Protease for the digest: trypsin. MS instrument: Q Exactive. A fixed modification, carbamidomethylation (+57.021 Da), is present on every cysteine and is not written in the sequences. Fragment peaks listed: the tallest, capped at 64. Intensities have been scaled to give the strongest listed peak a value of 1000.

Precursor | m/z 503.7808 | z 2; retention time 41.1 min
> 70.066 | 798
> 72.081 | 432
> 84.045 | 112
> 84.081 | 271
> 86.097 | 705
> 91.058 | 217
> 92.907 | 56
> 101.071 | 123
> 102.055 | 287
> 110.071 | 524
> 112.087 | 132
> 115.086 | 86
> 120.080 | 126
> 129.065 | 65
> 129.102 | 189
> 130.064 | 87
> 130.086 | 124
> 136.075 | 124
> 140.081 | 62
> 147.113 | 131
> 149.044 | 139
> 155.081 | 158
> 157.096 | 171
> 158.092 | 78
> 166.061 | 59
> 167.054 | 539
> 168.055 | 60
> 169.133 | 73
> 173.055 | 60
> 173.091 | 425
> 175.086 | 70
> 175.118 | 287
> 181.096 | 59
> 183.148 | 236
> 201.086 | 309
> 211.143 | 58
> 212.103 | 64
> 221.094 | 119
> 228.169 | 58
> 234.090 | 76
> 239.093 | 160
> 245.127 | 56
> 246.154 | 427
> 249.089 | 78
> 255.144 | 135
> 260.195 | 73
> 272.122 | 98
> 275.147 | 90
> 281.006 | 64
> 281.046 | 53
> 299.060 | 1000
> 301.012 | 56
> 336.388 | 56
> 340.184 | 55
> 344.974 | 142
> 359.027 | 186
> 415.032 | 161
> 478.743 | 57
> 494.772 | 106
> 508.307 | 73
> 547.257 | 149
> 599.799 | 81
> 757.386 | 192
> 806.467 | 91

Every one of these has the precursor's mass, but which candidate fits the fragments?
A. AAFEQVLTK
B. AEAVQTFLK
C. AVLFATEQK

Answer: B
Tally of matched b and y ions: 2 for A, 6 for B and 1 for C.

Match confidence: 98%
Assigned peaks: 86.097 = imm. L/I; 72.081 = imm. V; 173.091 = a2; 201.086 = b2; 102.055 = imm. E; 84.081 = imm. K-NH3; 129.102 = y1-H2O; 147.113 = y1; 120.080 = imm. F; 130.086 = y1-NH3; 101.071 = imm. Q; 84.045 = imm. E-H2O; 494.772 = parent-H2O²⁺; 272.122 = b3; 806.467 = y7; 508.307 = y4; 260.195 = y2